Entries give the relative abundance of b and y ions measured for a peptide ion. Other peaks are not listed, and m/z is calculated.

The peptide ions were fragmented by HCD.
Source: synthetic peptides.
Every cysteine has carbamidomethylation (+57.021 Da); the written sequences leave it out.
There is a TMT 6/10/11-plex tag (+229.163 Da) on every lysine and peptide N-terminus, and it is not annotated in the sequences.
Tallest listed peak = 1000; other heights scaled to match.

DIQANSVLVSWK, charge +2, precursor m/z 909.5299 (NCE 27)
(345.197,980) b1
(376.276,680) y1
(458.281,340) b2
(562.355,330) y2
(586.340,340) b3
(649.387,1000) y3
(657.377,200) b4
(748.456,290) y4
(771.420,170) b5
(858.452,210) b6
(861.540,540) y5
(957.520,400) b7
(960.608,140) y6
(1047.640,120) y7
(1070.604,310) b8
(1161.683,230) y8
(1169.673,420) b9
(1232.720,180) y9
(1256.705,150) b10
(1360.779,170) y10
(1473.863,170) y11

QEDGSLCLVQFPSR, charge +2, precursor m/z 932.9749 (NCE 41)
(175.119,940) y1
(262.151,90) y2
(358.229,810) b1
(359.204,660) y3
(487.271,440) b2
(506.272,370) y4
(602.298,1000) b3
(634.331,210) y5
(659.320,250) b4
(733.399,160) y6
(746.352,790) b5
(846.483,110) y7
(859.436,570) b6
(1006.514,100) y8
(1019.467,620) b7
(1119.598,50) y9
(1132.551,250) b8
(1206.630,30) y10
(1231.619,100) b9
(1263.651,470) y11
(1359.678,30) b10
(1378.678,90) y12
(1507.721,50) y13

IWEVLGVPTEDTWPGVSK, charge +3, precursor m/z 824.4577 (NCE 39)
(343.254,130) b1
(358.729,160) y5^2
(376.276,150) y1
(451.768,10) y6^2
(463.308,350) y2
(529.334,60) b2
(562.376,90) y3
(619.398,250) y4
(658.376,270) b3
(716.450,1000) y5
(757.445,320) b4
(870.529,200) b5
(902.530,40) y6
(927.550,590) b6
(1003.577,20) y7
(1026.619,360) b7
(1445.747,10) y11

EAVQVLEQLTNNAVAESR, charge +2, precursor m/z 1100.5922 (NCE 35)
(175.119,160) y1
(262.151,420) y2
(359.213,550) b1
(391.194,60) y3
(430.250,780) b2
(462.231,170) y4
(529.318,720) b3
(561.299,90) y5
(632.336,100) y6
(657.377,1000) b4
(746.379,90) y7
(756.445,650) b5
(860.422,120) y8
(869.529,350) b6
(961.470,240) y9
(998.572,320) b7
(1074.554,200) y10
(1126.631,240) b8
(1202.612,310) y11
(1239.715,130) b9
(1331.655,330) y12
(1340.762,50) b10
(1444.739,450) y13
(1454.805,30) b11
(1543.807,240) y14
(1568.848,30) b12
(1639.885,30) b13
(1671.866,240) y15
(1738.954,30) b14
(1770.934,100) y16
(1841.972,120) y17
(1939.033,10) b16

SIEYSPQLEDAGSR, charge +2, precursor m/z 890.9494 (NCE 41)
(175.119,250) y1
(262.151,40) y2
(317.202,540) b1
(319.172,70) y3
(374.185,10) y7^2
(390.210,1000) y4
(430.286,200) b2
(505.237,150) y5
(559.329,570) b3
(634.279,40) y6
(722.392,260) b4
(747.363,50) y7
(809.424,290) b5
(875.422,20) y8
(906.477,10) b6
(972.474,130) y9
(1034.536,70) b7
(1059.506,60) y10
(1222.570,80) y11
(1351.612,40) y12
(1464.697,20) y13

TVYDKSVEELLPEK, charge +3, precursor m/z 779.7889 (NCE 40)
(301.689,50) y3^2
(331.218,200) b1
(376.276,490) y1
(430.286,120) b2
(505.318,90) y2
(533.321,70) b5^2
(576.837,120) b6^2
(593.350,60) b3
(602.371,1000) y3
(626.371,100) b7^2
(690.892,290) b8^2
(708.377,290) b4
(715.455,230) y4
(755.414,630) b9^2
(811.956,230) b10^2
(815.495,70) y10^2
(828.539,50) y5
(868.498,70) b11^2
(954.540,30) y12^2
(957.582,60) y6
(1004.074,20) y13^2
(1065.635,30) b5
(1086.624,60) y7
(1152.667,30) b6
(1185.693,20) y8
(1251.735,30) b7
(1272.725,20) y9
(1380.777,30) b8
(1509.820,50) b9
(1735.988,20) b11

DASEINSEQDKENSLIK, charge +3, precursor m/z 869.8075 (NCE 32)
(345.197,340) b1
(345.242,20) y4^2
(376.276,600) y1
(416.234,170) b2
(489.360,210) y2
(503.266,140) b3
(602.444,100) y3
(632.309,350) b4
(645.413,1000) y7^2
(689.476,110) y4
(702.927,100) y8^2
(745.393,190) b5
(766.956,200) y9^2
(803.519,190) y5
(831.477,60) y10^2
(838.431,450) b11^2
(859.436,130) b6
(874.993,130) y11^2
(902.952,190) b12^2
(932.015,140) y12^2
(946.468,80) b7
(959.973,100) b13^2
(988.557,140) y13^2
(1003.489,160) b14^2
(1053.078,50) y14^2
(1060.031,200) b15^2
(1075.510,130) b8
(1096.594,120) y15^2
(1116.573,220) b16^2
(1132.113,160) y16^2
(1203.569,50) b9
(1318.596,350) b10